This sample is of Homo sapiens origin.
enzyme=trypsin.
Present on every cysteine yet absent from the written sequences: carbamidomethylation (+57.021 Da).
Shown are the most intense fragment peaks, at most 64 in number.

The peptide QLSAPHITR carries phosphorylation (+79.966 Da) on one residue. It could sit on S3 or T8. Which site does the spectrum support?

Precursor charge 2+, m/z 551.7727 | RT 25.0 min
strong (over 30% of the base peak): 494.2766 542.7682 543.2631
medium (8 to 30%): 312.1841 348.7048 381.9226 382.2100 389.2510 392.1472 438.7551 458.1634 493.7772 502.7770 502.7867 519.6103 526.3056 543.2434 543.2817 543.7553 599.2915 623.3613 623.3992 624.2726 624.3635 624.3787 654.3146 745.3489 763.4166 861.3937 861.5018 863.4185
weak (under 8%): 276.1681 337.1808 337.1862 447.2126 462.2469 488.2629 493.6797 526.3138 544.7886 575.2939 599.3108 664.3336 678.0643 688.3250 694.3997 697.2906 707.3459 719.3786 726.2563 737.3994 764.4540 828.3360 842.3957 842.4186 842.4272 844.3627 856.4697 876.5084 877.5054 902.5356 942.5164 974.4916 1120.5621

y5²⁺ at 312.1841, y4 at 526.3056 and y5 at 623.3613 will fit S3 but will not fit T8. The modification sits at S3, so the peptide is QLS(+79.97)APHITR.

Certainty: confident, 99%
What each peak is: 276.1681 = y2, 389.2510 = y3, 526.3056 = y4, 623.3613 = y5, 312.1841 = y5²⁺, 694.3997 = y6, 861.3937 = y7, 974.4916 = y8, 763.4166 = y7-H3PO4, 844.3627 = y7-NH3, 876.5084 = y8-H3PO4, 438.7551 = y8-H3PO4²⁺, 382.2100 = b4-H3PO4, 502.7867 = precursor-H3PO4²⁺, 542.7682 = precursor-H2O²⁺, 543.2631 = precursor-NH3²⁺